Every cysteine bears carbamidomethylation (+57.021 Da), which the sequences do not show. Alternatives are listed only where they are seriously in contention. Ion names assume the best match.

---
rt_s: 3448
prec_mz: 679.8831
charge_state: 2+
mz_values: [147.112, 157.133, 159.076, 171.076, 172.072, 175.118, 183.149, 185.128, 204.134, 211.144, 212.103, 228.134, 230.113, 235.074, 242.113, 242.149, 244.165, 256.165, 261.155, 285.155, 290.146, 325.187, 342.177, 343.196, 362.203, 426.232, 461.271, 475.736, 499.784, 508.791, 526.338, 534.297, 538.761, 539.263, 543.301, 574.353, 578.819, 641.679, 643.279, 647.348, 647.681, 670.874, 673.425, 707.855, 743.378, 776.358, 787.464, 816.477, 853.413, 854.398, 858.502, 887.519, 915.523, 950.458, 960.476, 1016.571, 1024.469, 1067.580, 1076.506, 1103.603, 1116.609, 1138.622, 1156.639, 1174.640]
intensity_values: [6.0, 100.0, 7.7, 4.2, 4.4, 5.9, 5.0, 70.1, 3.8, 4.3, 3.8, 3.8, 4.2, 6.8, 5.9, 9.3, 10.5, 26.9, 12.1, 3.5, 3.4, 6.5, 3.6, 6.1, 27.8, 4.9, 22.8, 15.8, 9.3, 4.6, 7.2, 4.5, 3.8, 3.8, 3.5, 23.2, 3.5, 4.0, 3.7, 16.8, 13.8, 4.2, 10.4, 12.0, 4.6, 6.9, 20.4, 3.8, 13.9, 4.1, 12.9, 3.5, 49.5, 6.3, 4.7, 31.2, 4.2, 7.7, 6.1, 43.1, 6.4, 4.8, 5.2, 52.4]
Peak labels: y1 +K (147.112), y2 +G (204.134), y3 +G (261.155), y4 +T (362.203), y5 +V (461.271), y6 +I (574.353), y7 +V (673.425), y8 +N (787.464), y9 +A (858.502), y10 +G (915.523), y11 +T (1016.571), y11²⁺ (508.791), y12 +S (1103.603), y13 +A (1174.640), b2 +AI (185.128), b3 +A (256.165), b4 +S (343.196), y11-H2O²⁺ (499.784), y12-H2O²⁺ (543.301), y13-H2O (1156.639), y13-H2O²⁺ (578.819), b4-H2O (325.187), b5-H2O (426.232), a2 (157.133), prec-H2O²⁺ (670.874), int(AS) (159.076), int(TGA-H2O) (212.103), int(TGA) (230.113), int(ANV) (285.155), int(GANV) (342.177)
Sequence: AIASTGANVIVTGGK - 0.99
PTMs: none
Theoretical neutral mass: 1357.7565 Da
Error: -3.6 ppm
Cleavages seen: 13 of 14
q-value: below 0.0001

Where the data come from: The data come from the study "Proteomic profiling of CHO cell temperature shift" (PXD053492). In terms of species, the sample is from Cricetulus griseus. The sample: strain: CHO-K1 (monoclonal antibody producing); material: cells; medium: SFM-II; treatment: temperature shift to 31 °C. Protease used: trypsin. The mass spectrometer used was Orbitrap Eclipse, with HCD as the fragmentation method.